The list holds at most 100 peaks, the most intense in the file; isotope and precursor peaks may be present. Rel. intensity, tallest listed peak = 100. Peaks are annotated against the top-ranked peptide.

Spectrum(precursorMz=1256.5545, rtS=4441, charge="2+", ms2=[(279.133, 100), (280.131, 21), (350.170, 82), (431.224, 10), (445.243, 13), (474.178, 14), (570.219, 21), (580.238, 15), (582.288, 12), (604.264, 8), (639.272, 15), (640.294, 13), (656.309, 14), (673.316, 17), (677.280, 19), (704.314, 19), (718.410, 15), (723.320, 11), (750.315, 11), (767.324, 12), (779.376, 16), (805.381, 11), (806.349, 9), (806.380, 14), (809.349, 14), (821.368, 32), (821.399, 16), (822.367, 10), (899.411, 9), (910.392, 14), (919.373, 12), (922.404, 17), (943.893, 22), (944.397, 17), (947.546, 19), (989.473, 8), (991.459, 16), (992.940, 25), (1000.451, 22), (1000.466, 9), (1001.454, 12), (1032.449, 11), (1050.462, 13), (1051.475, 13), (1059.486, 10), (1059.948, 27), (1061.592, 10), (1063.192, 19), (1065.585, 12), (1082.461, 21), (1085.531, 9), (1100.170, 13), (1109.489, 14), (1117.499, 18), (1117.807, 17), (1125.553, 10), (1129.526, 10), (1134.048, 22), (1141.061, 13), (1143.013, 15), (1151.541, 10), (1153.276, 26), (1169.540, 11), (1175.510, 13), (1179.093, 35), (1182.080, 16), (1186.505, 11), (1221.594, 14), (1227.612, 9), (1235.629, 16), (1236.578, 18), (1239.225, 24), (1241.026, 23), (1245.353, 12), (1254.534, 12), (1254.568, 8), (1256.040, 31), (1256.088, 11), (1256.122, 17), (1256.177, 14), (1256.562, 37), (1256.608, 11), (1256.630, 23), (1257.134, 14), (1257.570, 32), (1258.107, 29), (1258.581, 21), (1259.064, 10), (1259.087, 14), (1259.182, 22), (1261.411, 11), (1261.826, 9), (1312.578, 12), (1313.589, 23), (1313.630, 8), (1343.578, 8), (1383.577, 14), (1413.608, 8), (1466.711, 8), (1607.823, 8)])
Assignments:
279.133 → y2
350.170 → y3
821.368 → b7
1236.578 → b11-H2O
922.404 → b8
1383.577 → b12
445.243 → internal LYAP
1050.462 → b9
1051.475 → b9 isotope
1032.449 → b9-H2O
822.367 → b7 isotope
1129.526 → y10
899.411 → y8
1000.466 → y9
1254.568 → b11
Suggested sequence: AYSQEEITQGFEETGDTLYAPY
ID confidence: probable
Modified residues: none
Formula: C112H158N24O42
Monoisotopic mass: 2511.0965 Da
Error: -0.8 ppm
Intensity explained: 21%
Bond coverage: 9 of 21
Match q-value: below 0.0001
Protein: Retinoic acid-induced protein 3 (GPRC5A, Q8NFJ5)
Residues: 299-320
Taxon: Homo sapiens
Measured neutral mass: 2511.094 Da
Peptide ends: one end was not made by the enzyme
Order not fixed by the main ion series: A1-I7, G10-F11, G15-Y19, P21-Y22

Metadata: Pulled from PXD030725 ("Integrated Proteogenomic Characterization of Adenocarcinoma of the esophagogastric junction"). The sample was prepared from Homo sapiens. Recorded for this sample: material: esophagogastric junction tissue. Enzymatic digestion was performed using trypsin. Mass spectrometer used: autoflex.